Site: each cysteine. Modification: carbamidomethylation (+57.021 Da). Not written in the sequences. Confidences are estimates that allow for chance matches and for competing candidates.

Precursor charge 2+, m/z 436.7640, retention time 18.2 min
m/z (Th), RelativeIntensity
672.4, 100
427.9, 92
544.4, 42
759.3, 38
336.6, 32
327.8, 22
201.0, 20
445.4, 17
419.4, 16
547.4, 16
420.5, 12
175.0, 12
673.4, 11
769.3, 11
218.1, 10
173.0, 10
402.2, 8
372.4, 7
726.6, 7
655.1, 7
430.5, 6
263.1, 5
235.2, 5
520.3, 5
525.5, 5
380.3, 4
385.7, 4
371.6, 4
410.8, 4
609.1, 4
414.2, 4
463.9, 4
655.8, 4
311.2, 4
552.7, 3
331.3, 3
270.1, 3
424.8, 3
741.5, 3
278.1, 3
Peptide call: LSQVNLAK
Estimated confidence: very high
Formula: C38H69N11O12; Monoisotopic mass: 871.5127 Da; Intensity explained: 68%; Bonds covered: 6 of 7; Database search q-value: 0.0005; Measured neutral mass: 871.513 Da
Peak labels:
672.4  y6
427.9  parent-H2O++
544.4  y5
759.3  y7
336.6  y6++
201.0  b2
445.4  y4
673.4  y6 M+1
218.1  y2
173.0  a2
380.3  y7++
311.2  b3-H2O
331.3  y3
741.5  y7-H2O

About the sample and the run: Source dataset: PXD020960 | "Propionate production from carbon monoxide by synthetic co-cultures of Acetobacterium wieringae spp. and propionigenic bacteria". Species in the dataset: Acetobacterium wieringae and Anaerotignum neopropionicum DSM 3847. Cleavage enzyme: trypsin. The mass spectrometer used was LTQ Orbitrap, with CID as the fragmentation method. Fragment masses are of low resolution, good to about 0.5 m/z.